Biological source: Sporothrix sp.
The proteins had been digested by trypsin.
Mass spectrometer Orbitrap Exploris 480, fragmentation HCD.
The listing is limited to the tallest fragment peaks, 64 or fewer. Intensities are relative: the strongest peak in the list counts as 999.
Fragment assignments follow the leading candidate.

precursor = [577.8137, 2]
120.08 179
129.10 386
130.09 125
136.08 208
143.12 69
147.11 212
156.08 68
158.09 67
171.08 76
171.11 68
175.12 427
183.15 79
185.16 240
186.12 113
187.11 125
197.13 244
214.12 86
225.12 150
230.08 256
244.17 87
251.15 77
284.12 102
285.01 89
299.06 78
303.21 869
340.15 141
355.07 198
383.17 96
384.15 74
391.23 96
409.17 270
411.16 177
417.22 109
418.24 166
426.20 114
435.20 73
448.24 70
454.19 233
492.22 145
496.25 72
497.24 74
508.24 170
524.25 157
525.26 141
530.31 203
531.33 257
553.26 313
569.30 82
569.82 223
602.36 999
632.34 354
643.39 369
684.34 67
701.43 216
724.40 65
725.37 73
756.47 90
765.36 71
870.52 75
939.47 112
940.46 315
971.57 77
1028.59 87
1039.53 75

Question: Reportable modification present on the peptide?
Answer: Yes, cyclisation to pyroglutamate on the N-terminus.

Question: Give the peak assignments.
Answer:
| m/z | ion |
|---|---|
| 175.12 | y1 |
| 303.21 | y2 |
| 418.24 | y3 |
| 531.33 | y4 |
| 602.36 | y5 |
| 701.43 | y6 |
| 225.12 | b2 |
| 340.15 | b3 |
| 454.19 | b4 |
| 553.26 | b5 |
| 158.09 | y1-NH3 |
| 197.13 | a2 |
| 426.20 | a4 |
| 525.26 | a5 |
| 569.30 | precursor-NH3^2 |

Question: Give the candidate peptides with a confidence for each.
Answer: (pyro)-QLDNVALDKR (high)

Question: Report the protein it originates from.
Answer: Eukaryotic translation initiation factor 3 subunit B (PRT1, A0ABP0CDH6, Sporothrix eucalyptigena), residues 109 to 118 (other genes whose proteins hold it: 1).

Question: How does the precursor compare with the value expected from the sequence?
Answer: Error in ppm: +3.2 (calculated m/z 577.8118).

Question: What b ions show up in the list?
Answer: b2, b3, b4 and b5.

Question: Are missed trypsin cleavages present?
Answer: Uncut after K9; total 1.